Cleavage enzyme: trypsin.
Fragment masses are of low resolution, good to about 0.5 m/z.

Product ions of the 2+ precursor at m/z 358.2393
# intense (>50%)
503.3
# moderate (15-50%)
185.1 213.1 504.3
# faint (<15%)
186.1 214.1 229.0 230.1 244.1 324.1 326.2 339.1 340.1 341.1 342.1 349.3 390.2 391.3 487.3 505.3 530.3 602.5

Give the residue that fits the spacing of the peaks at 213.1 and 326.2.
A gap of 113.1 fits leucine or isoleucine (L/I), residue mass 113.1.

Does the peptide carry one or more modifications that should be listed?
No modifications to list.

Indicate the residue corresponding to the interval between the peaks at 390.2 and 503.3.
Gap of 113.1 observed, consistent with residue mass 113.1 for leucine or isoleucine (L/I).

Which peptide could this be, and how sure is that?
LVLSVGK
Estimated confidence: 0.98

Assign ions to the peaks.
185.1	a(2)
213.1	b(2)
326.2	b(3)
349.3	precursor-H2O^2
390.2	y(4)
391.3	y(4) 13C
503.3	y(5)
504.3	y(5) 13C
602.5	y(6)

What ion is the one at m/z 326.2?
m/z 326.2 = b(3); the first 3 residues (LVL), charge 1+.